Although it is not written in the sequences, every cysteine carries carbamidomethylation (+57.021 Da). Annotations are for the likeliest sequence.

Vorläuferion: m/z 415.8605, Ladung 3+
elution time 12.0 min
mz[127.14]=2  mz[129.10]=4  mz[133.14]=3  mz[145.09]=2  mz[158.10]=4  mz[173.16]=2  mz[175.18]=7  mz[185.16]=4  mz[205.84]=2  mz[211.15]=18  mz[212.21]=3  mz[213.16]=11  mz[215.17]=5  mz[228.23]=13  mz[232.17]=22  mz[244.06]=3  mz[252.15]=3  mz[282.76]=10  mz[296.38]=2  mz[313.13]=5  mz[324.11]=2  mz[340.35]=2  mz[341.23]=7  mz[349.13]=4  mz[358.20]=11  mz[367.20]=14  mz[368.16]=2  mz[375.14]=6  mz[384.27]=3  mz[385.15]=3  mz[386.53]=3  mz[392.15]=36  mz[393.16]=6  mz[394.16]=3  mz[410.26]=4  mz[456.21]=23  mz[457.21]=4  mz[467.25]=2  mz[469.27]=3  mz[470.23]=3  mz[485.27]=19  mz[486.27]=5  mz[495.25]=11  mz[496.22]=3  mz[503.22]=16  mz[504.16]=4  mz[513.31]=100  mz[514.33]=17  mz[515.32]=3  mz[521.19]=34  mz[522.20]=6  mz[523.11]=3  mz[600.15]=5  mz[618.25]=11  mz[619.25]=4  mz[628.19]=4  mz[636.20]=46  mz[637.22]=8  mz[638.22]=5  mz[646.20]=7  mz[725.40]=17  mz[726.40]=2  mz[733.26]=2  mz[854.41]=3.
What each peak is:
175.18 → y1 +R
232.17 → y2 +G
392.15 → y3 +C
521.19 → y4 +E
636.20 → y5 +D
733.26 → y6 +P
367.20 → y6^2
228.23 → b2 +AR
341.23 → b3 +I
456.21 → b4 +N[+0.9840]
513.31 → b5 +G
725.40 → b7 +PD
854.41 → b8 +E
158.10 → y1-NH3
215.17 → y2-NH3
375.14 → y3-NH3
503.22 → y4-H2O
618.25 → y5-H2O
358.20 → y6-H2O^2
211.15 → b2-NH3
495.25 → b5-H2O
485.27 → a5
393.16 → y3 M+1
457.21 → b4 M+1
514.33 → b5 M+1
522.20 → y4 M+1
637.22 → y5 M+1
726.40 → b7 M+1
Best candidate: ARIN[+0.9840]GPDECGR - 98%
PTMs: deamidation on N4 | Calculated monoisotopic mass: 1244.5568 Da | Precursor mass error: +2.3 ppm | Share of listed intensity explained: 77% | Backbone bonds with an ion: 9 of 10 | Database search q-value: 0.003 | Precursor neutral mass: 1244.560 Da

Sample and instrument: The analysed material came from Sus scrofa domesticus. The study asks which proteins in seminal plasma extracellular vesicles relate to sperm motility in boars. Eight Duroc boars were split into high and low sperm motility groups (four each), and vesicle proteomes were compared by label-free LC-MS/MS alongside whole-transcriptome sequencing. Sample conditions: strain: Duroc; material: seminal plasma extracellular vesicles; method: nano-LC C18, Orbitrap Fusion Lumos, positive mode, data-dependent acquisition. Protease used: trypsin. Fragmentation = HCD. Fragment m/z values are accurate only to about 0.5.